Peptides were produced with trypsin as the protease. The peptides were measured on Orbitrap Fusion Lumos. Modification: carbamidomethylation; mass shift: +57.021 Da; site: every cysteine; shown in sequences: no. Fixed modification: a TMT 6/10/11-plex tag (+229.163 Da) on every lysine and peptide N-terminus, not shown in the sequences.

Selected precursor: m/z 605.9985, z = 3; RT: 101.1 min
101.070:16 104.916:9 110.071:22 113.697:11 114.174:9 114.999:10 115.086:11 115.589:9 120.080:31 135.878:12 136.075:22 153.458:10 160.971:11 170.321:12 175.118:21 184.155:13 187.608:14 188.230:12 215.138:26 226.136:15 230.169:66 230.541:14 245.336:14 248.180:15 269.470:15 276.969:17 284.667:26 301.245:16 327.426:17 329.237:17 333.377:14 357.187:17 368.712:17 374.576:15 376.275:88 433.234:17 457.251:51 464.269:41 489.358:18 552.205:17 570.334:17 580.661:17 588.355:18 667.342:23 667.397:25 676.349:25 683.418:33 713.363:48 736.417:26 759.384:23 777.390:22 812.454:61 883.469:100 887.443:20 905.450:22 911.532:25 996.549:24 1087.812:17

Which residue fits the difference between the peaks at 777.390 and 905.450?
They sit 128.060 apart, and that matches glutamine (Q) (residue mass 128.059).

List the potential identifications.
YAPN[+0.9840]TQVEILPQGR
Confidence in the match: near certain

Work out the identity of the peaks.
101.070  imm(Q)
136.075  imm(Y)
175.118  y1
230.169  whole tag
457.251  y4
464.269  b2
570.334  y5
676.349  b4
683.418  y6
759.384  b5-H2O
777.390  b5
812.454  y7
887.443  b6-H2O
905.450  b6
911.532  y8

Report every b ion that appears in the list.
b2, b4, b5 and b6.

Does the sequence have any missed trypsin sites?
The peptide contains none.

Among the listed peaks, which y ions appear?
y1, y4, y5, y6, y7 and y8.